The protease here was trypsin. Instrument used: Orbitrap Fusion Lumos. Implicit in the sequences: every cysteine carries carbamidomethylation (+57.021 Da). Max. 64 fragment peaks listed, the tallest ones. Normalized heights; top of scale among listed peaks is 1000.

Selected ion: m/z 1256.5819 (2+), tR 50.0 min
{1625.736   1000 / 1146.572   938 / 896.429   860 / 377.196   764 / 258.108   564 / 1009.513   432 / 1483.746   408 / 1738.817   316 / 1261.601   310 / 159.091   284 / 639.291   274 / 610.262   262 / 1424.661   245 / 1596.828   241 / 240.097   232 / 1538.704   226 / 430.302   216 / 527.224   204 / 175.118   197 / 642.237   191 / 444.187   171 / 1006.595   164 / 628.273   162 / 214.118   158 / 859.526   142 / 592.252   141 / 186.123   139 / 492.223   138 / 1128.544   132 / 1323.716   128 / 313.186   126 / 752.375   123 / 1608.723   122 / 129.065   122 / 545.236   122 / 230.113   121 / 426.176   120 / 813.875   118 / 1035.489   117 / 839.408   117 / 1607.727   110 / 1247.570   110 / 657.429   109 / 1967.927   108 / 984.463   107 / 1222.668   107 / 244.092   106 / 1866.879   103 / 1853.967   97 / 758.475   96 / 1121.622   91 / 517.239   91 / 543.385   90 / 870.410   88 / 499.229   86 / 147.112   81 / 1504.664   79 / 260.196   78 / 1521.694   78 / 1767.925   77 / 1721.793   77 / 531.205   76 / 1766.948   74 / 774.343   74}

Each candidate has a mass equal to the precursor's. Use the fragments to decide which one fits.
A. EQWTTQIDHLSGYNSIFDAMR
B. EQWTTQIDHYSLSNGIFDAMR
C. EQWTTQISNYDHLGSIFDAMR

Pick C, EQWTTQISNYDHLGSIFDAMR. Looking at matched b and y ions, we get 15 for A, 14 for B and 21 for C.

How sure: very high, 99%
What each peak is:
159.091  Imm-W
175.118  y1+
230.113  a2+
240.097  b2-H2O+
258.108  b2+
377.196  y3+
426.176  b3-H2O+
444.187  b3+
492.223  y4+
517.239  a4+
527.224  b4-H2O+
545.236  b4+
628.273  b5-H2O+
639.291  y5+
752.375  y6+
774.343  b6+
839.408  y7+
896.429  y8+
984.463  y17++
1009.513  y9+
1146.572  y10+
1247.570  prec-H2O++
1261.601  y11+
1424.661  y12+
1538.704  y13+
1607.727  y14-H2O+
1608.723  y14-NH3+
1625.736  y14+
1721.793  y15-NH3+
1738.817  y15+
1866.879  y16+
1967.927  y17+